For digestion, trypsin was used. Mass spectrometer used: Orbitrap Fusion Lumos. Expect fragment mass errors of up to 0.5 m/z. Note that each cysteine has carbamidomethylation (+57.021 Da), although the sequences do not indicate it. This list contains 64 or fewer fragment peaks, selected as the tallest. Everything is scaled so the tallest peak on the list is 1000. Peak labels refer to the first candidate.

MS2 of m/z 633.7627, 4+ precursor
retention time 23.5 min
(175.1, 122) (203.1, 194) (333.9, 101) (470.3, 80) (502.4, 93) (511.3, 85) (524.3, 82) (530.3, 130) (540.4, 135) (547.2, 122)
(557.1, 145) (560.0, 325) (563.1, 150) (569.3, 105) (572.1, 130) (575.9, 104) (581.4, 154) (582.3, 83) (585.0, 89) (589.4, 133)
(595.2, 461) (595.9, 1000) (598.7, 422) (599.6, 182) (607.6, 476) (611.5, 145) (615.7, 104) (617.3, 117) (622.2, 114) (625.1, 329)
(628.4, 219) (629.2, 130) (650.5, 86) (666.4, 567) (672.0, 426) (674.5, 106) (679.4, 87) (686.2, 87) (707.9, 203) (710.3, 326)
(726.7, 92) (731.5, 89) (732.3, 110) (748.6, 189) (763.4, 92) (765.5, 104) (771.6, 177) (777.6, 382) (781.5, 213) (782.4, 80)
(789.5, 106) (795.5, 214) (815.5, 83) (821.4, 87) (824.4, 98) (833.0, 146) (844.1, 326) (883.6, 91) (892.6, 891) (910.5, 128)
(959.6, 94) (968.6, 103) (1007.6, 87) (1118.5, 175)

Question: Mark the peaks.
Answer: y4 = 470.3, y5 +V = 569.3, y6 +P = 666.4, y6++ = 333.9, y7 +D = 781.5, y8 +E = 910.5, y9++ +H = 524.3, y13++ = 795.5, y14++ +P = 844.1, y15++ +P = 892.6, y18+++ +GGD = 672.0, y19+++ +D = 710.3, y20+++ +D = 748.6, y21+++ +S = 777.6, b2 +SD = 203.1, y7-H2O = 763.4, y1 or a2 = 175.1, y7 13C = 782.4

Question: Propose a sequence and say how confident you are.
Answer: SDSDDGGDPPHEEFHEDPVGHTR (confident)

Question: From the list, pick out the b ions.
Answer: b2.

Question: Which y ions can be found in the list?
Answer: y4, y5, y6, y7, y8, y9, y13, y14, y15, y18, y19, y20 and y21.

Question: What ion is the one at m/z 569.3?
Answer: At m/z 569.3: y5, corresponding to the last 5 residues (VGHTR), charge 1+.

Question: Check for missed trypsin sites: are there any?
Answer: Count: 0.